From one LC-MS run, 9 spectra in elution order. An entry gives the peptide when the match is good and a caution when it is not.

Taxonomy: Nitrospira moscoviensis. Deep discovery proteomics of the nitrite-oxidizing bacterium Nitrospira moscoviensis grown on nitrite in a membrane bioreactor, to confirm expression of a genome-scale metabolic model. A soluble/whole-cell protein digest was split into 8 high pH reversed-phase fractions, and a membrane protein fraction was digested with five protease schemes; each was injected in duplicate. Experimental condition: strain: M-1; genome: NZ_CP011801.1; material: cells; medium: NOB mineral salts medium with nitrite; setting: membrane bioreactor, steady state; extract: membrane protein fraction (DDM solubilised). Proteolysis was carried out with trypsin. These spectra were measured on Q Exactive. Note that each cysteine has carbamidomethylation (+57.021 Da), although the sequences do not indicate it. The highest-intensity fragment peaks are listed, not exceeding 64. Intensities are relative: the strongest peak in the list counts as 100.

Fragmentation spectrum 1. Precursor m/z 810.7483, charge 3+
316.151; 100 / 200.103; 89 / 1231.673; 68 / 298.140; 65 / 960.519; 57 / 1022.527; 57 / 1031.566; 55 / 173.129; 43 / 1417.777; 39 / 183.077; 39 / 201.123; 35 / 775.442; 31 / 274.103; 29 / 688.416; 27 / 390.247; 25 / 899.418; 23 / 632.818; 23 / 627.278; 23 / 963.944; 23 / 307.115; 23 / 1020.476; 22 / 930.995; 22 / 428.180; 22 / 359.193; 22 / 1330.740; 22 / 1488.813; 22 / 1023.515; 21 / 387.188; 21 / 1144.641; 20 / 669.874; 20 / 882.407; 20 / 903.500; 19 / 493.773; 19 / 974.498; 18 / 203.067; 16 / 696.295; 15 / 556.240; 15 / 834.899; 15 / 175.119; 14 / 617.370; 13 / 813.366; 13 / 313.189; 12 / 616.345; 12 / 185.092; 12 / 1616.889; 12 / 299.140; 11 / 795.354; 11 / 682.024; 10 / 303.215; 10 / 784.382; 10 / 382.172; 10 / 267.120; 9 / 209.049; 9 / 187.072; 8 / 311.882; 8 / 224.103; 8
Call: ISDAPSGGEQASVSLAGQSAQVSRK, 0.99
Taxon: Nitrospira moscoviensis | Stretches of unproven order: I1-S2, P5-E9, Q21-V22, R24-K25
Peak annotations: 303.215 (y2+), 390.247 (y3+), 617.370 (y5+), 688.416 (y6+), 775.442 (y7+), 903.500 (y8+), 960.519 (y9+), 1031.566 (y10+), 1144.641 (y11+), 1231.673 (y12+), 616.345 (y12++), 1330.740 (y13+), 1417.777 (y14+), 1488.813 (y15+), 1616.889 (y16+), 1022.527 (y21++), 201.123 (b2+), 316.151 (b3+), 387.188 (b4+), 298.140 (b3-H2O+), 173.129 (a2+), 359.193 (a4+), 185.092 (int(PS)), 187.072 (int(DA)), 200.103 (int(QA)), 203.067 (int(SD)), 274.103 (int(SDA)), 428.180 (int(PSGGE)), 556.240 (int(PSGGEQ))

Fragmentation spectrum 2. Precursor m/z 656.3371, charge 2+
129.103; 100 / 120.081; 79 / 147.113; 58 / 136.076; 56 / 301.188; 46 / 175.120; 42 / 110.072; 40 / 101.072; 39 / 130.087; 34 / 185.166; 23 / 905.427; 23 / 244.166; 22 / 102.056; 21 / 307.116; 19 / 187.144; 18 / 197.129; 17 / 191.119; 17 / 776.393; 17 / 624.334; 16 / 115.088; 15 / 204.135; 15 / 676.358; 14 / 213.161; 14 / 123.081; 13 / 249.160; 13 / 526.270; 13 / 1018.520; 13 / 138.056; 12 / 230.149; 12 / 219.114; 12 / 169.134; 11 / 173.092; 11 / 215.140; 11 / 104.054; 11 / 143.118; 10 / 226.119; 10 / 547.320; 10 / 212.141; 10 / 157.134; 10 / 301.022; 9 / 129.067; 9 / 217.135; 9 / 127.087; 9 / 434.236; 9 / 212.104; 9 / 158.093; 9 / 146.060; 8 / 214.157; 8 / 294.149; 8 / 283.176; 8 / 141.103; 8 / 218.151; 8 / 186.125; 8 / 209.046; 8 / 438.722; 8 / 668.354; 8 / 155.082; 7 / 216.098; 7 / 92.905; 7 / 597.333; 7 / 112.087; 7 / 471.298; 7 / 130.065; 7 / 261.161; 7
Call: IRDIYDELM[Oxidation]K, 0.90
Taxon: Nitrospira moscoviensis | Stretches of unproven order: I1-D6
Peak annotations: 147.113 (y1+), 294.149 (y2+), 776.393 (b6+), 905.427 (b7+), 1018.520 (b8+), 129.103 (y1-H2O+), 130.087 (y1-NH3+), 230.149 (y2-CH4SO+), 624.334 (prec-CH4SO++), 102.056 (Imm-E), 104.054 (Imm-M), 112.087 (Imm-R-NH3), 136.076 (Imm-Y)

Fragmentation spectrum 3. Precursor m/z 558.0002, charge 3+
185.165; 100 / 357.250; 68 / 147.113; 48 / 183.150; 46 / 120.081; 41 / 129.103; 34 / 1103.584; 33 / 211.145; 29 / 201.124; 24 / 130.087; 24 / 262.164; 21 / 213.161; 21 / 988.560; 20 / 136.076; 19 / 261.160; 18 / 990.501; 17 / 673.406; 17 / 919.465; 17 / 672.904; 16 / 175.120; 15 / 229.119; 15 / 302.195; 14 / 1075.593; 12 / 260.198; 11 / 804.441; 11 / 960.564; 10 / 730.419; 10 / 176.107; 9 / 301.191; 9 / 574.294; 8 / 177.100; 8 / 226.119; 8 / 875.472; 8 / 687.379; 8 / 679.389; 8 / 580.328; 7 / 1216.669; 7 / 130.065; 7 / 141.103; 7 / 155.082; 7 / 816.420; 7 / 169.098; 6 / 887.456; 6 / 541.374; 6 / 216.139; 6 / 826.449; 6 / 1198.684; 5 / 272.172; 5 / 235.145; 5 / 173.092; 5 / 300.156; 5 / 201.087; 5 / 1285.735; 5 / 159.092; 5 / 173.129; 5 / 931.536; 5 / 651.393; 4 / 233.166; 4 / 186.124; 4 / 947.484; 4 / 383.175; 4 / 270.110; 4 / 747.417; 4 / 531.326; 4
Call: VLDGPAPRPLDALPIK, 0.90
Taxon: Nitrospira moscoviensis | Stretches of unproven order: V1-L2, G4-D11, A12-L13
Peak annotations: 147.113 (y1+), 260.198 (y2+), 357.250 (y3+), 541.374 (y5+), 672.904 (y13++), 730.419 (y14++), 213.161 (b2+), 129.103 (y1-H2O+), 130.087 (y1-NH3+), 185.165 (a2+), 226.119 (int(GPA)), 270.110 (int(DGP)), 673.406 (y13++ iso1)
Probable co-eluting peptide: DLAEIVNADR/2 at m/z 558.29, with 175.120 (y1+), 229.119 (b2+), 300.156 (b3+), 574.294 (y5+), 687.379 (y6+), 816.420 (y7+), 887.456 (y8+)

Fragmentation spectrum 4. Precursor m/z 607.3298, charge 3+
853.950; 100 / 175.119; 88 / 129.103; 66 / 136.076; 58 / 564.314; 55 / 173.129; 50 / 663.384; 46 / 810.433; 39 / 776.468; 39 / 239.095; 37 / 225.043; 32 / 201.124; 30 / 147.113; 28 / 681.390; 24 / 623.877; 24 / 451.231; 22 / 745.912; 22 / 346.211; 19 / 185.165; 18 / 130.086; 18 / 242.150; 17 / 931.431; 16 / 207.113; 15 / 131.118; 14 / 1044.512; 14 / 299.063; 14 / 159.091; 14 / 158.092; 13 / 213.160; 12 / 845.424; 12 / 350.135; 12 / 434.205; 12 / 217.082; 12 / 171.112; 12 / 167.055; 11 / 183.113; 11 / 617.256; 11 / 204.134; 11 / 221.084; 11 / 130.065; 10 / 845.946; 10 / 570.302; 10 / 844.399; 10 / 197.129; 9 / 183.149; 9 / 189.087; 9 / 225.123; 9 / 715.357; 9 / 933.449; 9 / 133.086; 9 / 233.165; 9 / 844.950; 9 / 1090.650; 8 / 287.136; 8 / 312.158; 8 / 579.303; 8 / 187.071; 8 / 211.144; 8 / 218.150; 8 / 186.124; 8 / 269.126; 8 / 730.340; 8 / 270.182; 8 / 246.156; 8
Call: LSEEDRWKLVLFER, 0.99
Taxon: Nitrospira moscoviensis | Stretches of unproven order: W7-K8, F12-E13
Peak annotations: 175.119 (y1+), 451.231 (y3+), 564.314 (y4+), 663.384 (y5+), 776.468 (y6+), 1090.650 (y8+), 623.877 (y9++), 681.390 (y10++), 745.912 (y11++), 810.433 (y12++), 853.950 (y13++), 201.124 (b2+), 730.340 (b6+), 1044.512 (b8+), 579.303 (b9++), 158.092 (y1-NH3+), 287.136 (y2-NH3+), 434.205 (y3-NH3+), 844.950 (y13-H2O++), 183.113 (b2-H2O+), 312.158 (b3-H2O+), 570.302 (b9-H2O++), 173.129 (a2+), 185.165 (int(LV-CO)), 189.087 (int(SE-CO)), 213.160 (int(LV)), 217.082 (int(SE)), 159.091 (Imm-W)

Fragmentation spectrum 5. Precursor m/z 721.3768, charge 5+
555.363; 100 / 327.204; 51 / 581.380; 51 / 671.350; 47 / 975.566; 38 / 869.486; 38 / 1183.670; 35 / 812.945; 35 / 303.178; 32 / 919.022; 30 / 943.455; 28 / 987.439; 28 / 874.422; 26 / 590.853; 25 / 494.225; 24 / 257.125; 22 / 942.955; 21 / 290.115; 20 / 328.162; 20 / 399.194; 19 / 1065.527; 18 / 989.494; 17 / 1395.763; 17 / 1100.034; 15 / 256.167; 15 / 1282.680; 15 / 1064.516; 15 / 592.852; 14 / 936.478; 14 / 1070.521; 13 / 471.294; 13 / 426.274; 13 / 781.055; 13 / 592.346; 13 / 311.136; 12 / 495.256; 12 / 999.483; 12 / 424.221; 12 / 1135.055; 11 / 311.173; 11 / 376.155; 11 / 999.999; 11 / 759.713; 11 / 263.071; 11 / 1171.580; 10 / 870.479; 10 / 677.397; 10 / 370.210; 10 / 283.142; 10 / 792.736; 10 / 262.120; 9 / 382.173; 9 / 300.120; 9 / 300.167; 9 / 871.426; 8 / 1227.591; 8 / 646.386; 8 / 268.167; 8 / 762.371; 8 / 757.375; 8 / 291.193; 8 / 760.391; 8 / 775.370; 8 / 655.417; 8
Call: RPPMAM[Oxidation]VNSDKGITNLHVPSDVIIDASM[Oxidation]PPVIR, 0.25; RPPM[Oxidation]AM[Oxidation]VNSDKGITNLHVPSDVIIDASMPPVIR, 0.25; RPPM[Oxidation]AMVNSDKGITNLHVPSDVIIDASM[Oxidation]PPVIR, 0.10
Too few site-determining ions to place the modification firmly.
Peak annotations, taking the likeliest candidate: 581.380 (y5+), 291.193 (y5++), 759.713 (b21+++), 792.736 (b22+++), 936.478 (b9-CH4SO+)

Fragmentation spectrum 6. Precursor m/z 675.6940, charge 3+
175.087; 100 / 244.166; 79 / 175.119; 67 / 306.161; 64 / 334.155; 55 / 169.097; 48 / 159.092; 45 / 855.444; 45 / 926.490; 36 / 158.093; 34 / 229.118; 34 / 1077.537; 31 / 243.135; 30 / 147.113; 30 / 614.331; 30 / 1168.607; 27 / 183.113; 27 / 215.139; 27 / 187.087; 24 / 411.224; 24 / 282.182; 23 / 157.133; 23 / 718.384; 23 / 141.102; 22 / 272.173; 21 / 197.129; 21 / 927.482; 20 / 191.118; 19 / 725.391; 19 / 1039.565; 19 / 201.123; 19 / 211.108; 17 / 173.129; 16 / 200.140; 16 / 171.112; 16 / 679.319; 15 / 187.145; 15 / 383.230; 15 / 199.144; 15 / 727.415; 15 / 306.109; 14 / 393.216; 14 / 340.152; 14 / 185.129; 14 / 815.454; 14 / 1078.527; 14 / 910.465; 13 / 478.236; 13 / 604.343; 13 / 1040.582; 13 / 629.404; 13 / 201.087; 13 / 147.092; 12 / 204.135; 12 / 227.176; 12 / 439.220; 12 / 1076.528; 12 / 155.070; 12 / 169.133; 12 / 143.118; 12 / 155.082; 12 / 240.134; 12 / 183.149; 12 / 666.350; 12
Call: FWLEPAIELAHNSGLTAR, 0.99
Taxon: Nitrospira moscoviensis | Stretches of unproven order: F1-W2, L3-E4, P5-I7, L9-A10, S13-A17
Peak annotations: 175.119 (y1+), 604.343 (y6+), 718.384 (y7+), 855.444 (y8+), 1039.565 (y10+), 1168.607 (y11+), 725.391 (y14++), 334.155 (b2+), 158.093 (y1-NH3+), 306.161 (a2+), 282.182 (int(PAI)), 411.224 (int(LEPA)), 159.092 (Imm-W)

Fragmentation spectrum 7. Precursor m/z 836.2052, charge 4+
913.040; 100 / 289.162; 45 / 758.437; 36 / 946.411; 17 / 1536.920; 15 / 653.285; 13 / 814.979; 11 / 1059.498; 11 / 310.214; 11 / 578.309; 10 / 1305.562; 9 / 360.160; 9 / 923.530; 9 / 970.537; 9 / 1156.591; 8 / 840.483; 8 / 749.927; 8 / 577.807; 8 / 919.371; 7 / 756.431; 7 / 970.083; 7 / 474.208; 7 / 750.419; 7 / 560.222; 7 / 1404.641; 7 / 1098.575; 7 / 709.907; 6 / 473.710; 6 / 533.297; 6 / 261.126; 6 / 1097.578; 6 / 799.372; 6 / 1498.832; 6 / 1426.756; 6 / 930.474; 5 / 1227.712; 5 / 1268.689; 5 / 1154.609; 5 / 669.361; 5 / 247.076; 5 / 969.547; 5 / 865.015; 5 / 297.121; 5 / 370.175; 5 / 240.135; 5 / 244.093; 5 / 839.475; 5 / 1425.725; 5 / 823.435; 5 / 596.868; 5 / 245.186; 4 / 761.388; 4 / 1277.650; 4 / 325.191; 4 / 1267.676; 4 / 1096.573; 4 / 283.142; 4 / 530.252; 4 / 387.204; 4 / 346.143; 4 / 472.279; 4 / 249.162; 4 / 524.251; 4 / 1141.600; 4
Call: SGNKPEWM[Oxidation]IMDVIPVLPPELRPLVPLDGGR, 0.90
Taxon: Nitrospira moscoviensis | Stretches of unproven order: S1-K4, P5-W7, M10-D11, P14-V15, P18-E19, L20-R21, P22-D27, G28-R30
Peak annotations: 289.162 (y3+), 923.530 (y9+), 596.868 (y11++), 709.907 (y13++), 758.437 (y14++), 814.979 (y15++), 913.040 (y17++), 387.204 (b4+), 799.372 (b7+), 946.411 (b8+), 473.710 (b8++), 1059.498 (b9+), 530.252 (b9++), 1305.562 (b11+), 653.285 (b11++), 1404.641 (b12+), 1498.832 (y14-NH3+), 749.927 (y14-NH3++), 370.175 (b4-NH3+), 247.076 (int(MD)), 261.126 (int(M[Oxidation]I)), 310.214 (int(VIP)), 346.143 (int(MDV)), 360.160 (int(IMD)), 560.222 (int(PEWM[Oxidation])), 474.208 (b8++ iso1)

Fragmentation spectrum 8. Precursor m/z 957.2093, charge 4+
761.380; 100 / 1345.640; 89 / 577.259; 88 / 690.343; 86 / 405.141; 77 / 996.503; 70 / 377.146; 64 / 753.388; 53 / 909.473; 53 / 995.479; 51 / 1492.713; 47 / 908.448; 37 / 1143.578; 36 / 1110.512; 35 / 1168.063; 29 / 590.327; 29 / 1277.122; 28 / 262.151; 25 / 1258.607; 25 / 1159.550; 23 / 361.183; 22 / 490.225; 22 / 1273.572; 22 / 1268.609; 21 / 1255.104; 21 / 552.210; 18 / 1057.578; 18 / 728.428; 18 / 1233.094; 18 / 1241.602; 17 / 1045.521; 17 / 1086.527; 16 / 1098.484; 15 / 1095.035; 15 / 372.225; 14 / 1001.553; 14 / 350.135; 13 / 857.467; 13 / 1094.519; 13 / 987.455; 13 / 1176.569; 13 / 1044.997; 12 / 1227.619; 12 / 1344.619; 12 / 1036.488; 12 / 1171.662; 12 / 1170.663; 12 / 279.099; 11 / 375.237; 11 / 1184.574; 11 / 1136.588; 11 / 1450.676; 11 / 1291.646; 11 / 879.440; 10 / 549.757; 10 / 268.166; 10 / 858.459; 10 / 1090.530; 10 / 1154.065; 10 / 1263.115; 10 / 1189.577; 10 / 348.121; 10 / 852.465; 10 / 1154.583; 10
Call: QMEEIRAEQMASATAGLRDVFFAYDSFAISEEGR, 0.90
Taxon: Nitrospira moscoviensis | Stretches of unproven order: Q1-M2, E3-E8, Q9-A11, S12-D19, E32-R34
Peak annotations: 361.183 (y3+), 490.225 (y4+), 577.259 (y5+), 690.343 (y6+), 761.380 (y7+), 908.448 (y8+), 995.479 (y9+), 1110.512 (y10+), 1273.572 (y11+), 1344.619 (y12+), 1255.104 (y23++), 1189.577 (y32+++), 987.455 (b8+), 1044.997 (b19++), 1094.519 (b20++), 1168.063 (b21++), 1241.602 (b22++), 1277.122 (b23++), 1098.484 (b9-NH3+), 1036.488 (b19-NH3++), 1159.550 (b21-NH3++), 1233.094 (b22-NH3++), 1268.609 (b23-NH3++), 1450.676 (b26-H2O++), 279.099 (int(YD)), 350.135 (int(AYD))

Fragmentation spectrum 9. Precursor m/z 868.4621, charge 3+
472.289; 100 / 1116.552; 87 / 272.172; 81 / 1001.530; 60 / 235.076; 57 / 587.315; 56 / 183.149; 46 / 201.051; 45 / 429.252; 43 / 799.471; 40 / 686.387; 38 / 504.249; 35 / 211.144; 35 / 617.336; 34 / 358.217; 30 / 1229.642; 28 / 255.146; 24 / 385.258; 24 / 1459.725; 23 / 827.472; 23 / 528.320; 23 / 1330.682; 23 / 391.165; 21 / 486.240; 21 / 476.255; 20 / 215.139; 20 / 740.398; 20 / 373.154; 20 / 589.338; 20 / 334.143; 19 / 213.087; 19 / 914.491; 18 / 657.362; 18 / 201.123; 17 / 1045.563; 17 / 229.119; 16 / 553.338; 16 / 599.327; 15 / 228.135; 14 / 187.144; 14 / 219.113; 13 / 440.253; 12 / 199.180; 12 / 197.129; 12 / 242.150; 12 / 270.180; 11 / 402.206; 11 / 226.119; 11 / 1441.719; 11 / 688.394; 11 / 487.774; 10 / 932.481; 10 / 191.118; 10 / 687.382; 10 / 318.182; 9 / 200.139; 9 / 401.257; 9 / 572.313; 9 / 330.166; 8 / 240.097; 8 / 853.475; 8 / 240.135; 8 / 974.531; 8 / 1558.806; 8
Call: SM[Oxidation]VGLIPLFAVETLDSDLVDSLPR, 0.99
Taxon: Nitrospira moscoviensis | Stretches of unproven order: S1-M2, P7-L8, P23-R24
Peak annotations: 272.172 (y2+), 385.258 (y3+), 472.289 (y4+), 587.315 (y5+), 686.387 (y6+), 799.471 (y7+), 914.491 (y8+), 1001.530 (y9+), 1116.552 (y10+), 1229.642 (y11+), 1330.682 (y12+), 1459.725 (y13+), 1558.806 (y14+), 235.076 (b2+), 334.143 (b3+), 391.165 (b4+), 504.249 (b5+), 617.336 (b6+), 827.472 (b8+), 974.531 (b9+), 1045.563 (b10+), 255.146 (y2-NH3+), 228.135 (y4-NH3++), 1441.719 (y13-H2O+), 373.154 (b4-H2O+), 440.253 (b5-CH4SO+), 486.240 (b5-H2O+), 553.338 (b6-CH4SO+), 599.327 (b6-H2O+), 476.255 (a5+), 589.338 (a6+), 183.149 (int(IP-CO)), 187.144 (int(TL-CO)), 191.118 (int(FA-CO)), 197.129 (int(TL-H2O)), 201.123 (int(SL)), 211.144 (int(IP)), 215.139 (int(TL)), 219.113 (int(FA)), 229.119 (int(VE)), 270.180 (int(VGL)), 318.182 (int(FAV)), 330.166 (int(VET)), 429.252 (int(PLFA)), 528.320 (int(PLFAV)), 657.362 (int(PLFAVE))